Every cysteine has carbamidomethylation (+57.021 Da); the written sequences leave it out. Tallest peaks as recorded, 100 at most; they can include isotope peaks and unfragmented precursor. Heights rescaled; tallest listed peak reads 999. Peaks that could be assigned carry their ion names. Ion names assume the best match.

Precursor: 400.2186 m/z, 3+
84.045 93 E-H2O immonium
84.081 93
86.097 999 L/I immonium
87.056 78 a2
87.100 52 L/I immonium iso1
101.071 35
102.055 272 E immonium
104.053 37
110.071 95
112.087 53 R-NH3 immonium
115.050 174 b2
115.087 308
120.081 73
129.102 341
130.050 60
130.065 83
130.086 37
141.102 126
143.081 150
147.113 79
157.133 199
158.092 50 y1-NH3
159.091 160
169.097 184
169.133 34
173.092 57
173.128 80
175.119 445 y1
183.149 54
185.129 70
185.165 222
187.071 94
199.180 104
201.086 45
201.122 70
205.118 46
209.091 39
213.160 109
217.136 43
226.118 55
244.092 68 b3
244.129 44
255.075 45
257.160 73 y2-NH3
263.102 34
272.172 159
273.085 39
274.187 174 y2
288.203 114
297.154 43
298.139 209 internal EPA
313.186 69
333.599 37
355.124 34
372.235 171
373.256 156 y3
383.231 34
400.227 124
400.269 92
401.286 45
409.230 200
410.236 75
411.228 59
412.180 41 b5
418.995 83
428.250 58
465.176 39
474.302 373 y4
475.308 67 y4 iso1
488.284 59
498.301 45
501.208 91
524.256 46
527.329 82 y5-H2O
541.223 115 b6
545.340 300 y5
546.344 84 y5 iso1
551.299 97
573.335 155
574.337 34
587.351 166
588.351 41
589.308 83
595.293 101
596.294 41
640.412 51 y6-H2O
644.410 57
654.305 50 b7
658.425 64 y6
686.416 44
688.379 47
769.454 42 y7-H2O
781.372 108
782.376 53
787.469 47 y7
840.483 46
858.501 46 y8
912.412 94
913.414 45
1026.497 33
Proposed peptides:
1) GGEPAEIATVVR (near certain)
Mods: none; Share of listed intensity explained: 40%; From protein: 3-oxacyl-ACP reductase (FRAAL0883, Q0RSB4); Order taken from the database: none

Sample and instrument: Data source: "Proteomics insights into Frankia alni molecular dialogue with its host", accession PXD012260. In terms of species, the sample is from Frankia alni ACN14a. Experimental condition: strain: ACN14a. Cleaved with trypsin. The peptides were measured on Q Exactive.